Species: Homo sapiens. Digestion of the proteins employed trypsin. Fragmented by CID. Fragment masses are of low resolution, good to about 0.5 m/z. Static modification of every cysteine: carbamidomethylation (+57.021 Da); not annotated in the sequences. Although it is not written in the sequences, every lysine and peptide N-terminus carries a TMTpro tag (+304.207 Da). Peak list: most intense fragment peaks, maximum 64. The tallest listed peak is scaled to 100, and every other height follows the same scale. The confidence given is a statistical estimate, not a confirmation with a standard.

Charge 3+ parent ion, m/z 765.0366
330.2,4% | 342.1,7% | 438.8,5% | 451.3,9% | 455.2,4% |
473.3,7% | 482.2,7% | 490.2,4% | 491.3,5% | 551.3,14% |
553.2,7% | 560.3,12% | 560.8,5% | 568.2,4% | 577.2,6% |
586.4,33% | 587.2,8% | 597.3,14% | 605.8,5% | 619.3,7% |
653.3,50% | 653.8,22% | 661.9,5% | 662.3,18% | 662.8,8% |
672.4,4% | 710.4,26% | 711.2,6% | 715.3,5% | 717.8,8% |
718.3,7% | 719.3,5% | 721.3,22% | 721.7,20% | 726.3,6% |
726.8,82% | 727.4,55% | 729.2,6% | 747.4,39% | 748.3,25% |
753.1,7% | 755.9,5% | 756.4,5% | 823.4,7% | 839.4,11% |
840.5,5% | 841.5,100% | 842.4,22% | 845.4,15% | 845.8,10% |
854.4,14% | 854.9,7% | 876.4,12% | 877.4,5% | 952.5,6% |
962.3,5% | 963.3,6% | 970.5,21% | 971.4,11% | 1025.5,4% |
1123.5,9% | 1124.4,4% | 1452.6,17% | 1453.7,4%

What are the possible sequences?
WQEQSCSLEPSAPEDLL
How sure: 0.99

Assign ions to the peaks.
841.5 y8, 726.8 b9(2+), 653.3 b8-H2O(2+), 586.4 y5, 842.4 y8 13C, 970.5 y9, 662.3 b8(2+), 1452.6 b9, 845.4 b12-H2O(2+), 854.4 b12(2+), 876.4 b4, 971.4 y9 13C, 1123.5 b6, 587.2 y5 13C, 717.8 b9-H2O(2+), 342.1 y3-H2O, 619.3 b2, 823.4 y8-H2O, 963.3 b5, 726.3 y7-H2O, 952.5 y9-H2O, 491.3 b1, 877.4 b4 13C, 568.2 y5-H2O, 1124.4 b6 13C, 1453.7 b9 13C

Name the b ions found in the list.
b1, b2, b4, b5, b6, b8, b9 and b12.

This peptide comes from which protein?
Paladin (PALD1, Q9ULE6), residues 840 to 856.